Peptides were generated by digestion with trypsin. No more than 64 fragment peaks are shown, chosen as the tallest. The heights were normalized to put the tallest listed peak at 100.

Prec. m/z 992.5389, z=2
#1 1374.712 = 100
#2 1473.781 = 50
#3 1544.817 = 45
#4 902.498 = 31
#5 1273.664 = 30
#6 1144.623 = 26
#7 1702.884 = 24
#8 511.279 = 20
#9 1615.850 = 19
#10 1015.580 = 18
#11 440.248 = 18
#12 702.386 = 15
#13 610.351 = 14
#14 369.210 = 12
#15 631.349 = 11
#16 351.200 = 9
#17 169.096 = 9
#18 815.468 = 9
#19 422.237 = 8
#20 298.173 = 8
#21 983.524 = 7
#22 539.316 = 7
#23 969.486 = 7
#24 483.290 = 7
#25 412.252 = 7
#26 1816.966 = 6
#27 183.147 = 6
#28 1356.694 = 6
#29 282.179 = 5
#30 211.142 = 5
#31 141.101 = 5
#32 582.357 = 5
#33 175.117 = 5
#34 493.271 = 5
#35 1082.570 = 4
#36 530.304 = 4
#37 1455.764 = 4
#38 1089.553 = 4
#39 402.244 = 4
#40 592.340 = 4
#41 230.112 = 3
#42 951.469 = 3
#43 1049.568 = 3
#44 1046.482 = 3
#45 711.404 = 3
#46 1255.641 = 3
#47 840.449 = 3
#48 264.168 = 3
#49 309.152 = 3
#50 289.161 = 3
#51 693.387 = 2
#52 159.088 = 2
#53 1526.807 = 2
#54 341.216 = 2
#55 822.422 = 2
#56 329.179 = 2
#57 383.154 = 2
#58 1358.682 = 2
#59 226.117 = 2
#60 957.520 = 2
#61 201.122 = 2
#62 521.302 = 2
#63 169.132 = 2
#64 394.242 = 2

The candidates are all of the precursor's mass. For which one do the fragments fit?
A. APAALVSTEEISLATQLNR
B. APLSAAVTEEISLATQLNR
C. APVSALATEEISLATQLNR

B
How many b and y ions does each candidate match? 18 for A, 26 for B and 19 for C.

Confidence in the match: 99%
Marked peaks: 141.101 [a2], 169.096 [b2], 175.117 [y1], 183.147 [int PL-CO], 201.122 [int LS], 211.142 [int PL], 230.112 [int TQ], 264.168 [b3-H2O], 282.179 [b3], 289.161 [y2], 298.173 [int PLS], 329.179 [int SAAV], 341.216 [a4], 351.200 [b4-H2O], 369.210 [b4], 402.244 [y3], 412.252 [a5], 422.237 [b5-H2O], 440.248 [b5], 483.290 [a6], 493.271 [b6-H2O], 511.279 [b6], 530.304 [y4], 539.316 [int PLSAAV], 582.357 [a7], 592.340 [b7-H2O], 610.351 [b7], 631.349 [y5], 693.387 [b8-H2O], 702.386 [y6], 711.404 [b8], 815.468 [y7], 822.422 [b9-H2O], 840.449 [b9], 902.498 [y8], 951.469 [b10-H2O], 969.486 [b10], 983.524 [parent-H2O++], 1015.580 [y9], 1082.570 [b11], 1144.623 [y10], 1255.641 [y11-H2O], 1273.664 [y11], 1356.694 [y12-H2O], 1374.712 [y12], 1455.764 [y13-H2O], 1473.781 [y13], 1526.807 [y14-H2O], 1544.817 [y14], 1615.850 [y15], 1702.884 [y16]